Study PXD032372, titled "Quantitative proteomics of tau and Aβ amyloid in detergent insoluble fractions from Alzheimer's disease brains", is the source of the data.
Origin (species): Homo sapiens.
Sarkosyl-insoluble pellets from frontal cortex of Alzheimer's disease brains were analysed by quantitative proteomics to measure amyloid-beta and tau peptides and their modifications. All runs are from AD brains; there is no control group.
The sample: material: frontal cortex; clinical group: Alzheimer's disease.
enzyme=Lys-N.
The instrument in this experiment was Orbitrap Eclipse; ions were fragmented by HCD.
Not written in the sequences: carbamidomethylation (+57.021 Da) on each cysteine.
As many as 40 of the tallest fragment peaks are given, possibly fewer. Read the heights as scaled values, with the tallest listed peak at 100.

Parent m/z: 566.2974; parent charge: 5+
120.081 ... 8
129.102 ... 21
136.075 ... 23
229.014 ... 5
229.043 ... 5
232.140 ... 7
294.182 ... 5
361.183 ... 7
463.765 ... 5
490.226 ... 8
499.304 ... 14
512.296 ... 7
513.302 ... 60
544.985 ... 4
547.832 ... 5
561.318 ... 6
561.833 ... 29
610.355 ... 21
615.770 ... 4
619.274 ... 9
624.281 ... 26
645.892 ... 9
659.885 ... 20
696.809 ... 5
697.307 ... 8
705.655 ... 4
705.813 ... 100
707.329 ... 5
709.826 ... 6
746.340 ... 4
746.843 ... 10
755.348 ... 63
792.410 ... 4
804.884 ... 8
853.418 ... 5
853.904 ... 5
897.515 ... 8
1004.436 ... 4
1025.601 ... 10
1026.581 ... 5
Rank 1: KNVDKVLEVPPVVYSRQEQEEEGR
Match confidence: 99%
Modified residues: none; Molecular formula: C122H199N35O42; Cleavages seen: 12 of 23; Organism: Homo sapiens; Neutral mass: 2826.451 Da; Order not fixed by the main ion series: K1-E8, S15-R16, Q17-Q19, G23-R24
Peak assignments:
136.08,imm(Y)
232.14,y2
294.18,int. VPP
361.18,y3
463.77,b8++
490.23,y4
513.30,b9++
561.83,b10++
610.36,b11++
615.77,y10-NH3++
619.27,y5
624.28,y10++
659.89,b12++
696.81,y11-H2O++
697.31,y11-NH3++
705.81,y11++
746.34,y12-H2O++
746.84,y12-NH3++
755.35,y12++
804.88,y13++
853.42,y14++
1004.44,y8
1025.60,b9